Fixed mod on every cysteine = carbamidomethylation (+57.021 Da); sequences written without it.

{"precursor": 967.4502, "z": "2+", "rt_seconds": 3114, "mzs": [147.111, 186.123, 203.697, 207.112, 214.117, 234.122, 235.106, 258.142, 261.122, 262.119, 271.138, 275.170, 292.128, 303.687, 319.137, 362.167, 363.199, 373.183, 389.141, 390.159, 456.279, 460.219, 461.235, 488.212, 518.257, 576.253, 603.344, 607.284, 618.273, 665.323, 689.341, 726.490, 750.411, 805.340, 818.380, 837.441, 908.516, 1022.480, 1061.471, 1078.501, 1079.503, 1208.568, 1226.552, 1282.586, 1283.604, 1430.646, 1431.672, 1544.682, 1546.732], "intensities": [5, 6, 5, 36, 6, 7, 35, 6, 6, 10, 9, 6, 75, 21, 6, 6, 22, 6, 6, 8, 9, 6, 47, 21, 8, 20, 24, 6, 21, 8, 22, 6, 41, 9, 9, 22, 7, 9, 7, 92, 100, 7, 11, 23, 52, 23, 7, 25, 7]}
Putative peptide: SFGVNFGFPYELDGEQK
ID confidence: 99%
Next best: none close
Mass error: -1.8 ppm | Share of listed intensity explained: 62% | Backbone bonds with an ion: 10 of 16 | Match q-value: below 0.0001 | Residues the ladder does not order: S1-F2, V4-F6, G7-F8, P9-Y10, G14-E15
Annotated peaks: 147.11: y1 | 186.12: int. VN-CO | 207.11: a2 | 214.12: int. VN | 234.12: int. NF-CO | 235.11: b2 | 258.14: y2-NH3 | 261.12: int. PY | 262.12: int. NF | 271.14: int. GVN | 275.17: y2 | 292.13: b3 | 319.14: int. NFG | 373.18: b4-H2O | 461.24: y4 | 488.21: b5-NH3 | 576.25: y5 | 618.27: int. PYELD | 689.34: y6 | 818.38: y7 | 1061.47: y9-NH3 | 1078.50: y9 | 1079.50: y9 isotope | 1282.59: y11

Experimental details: Organism: Burkholderia sp. H5.7(2011). Proteolysis: trypsin. Which instrument? Q Exactive.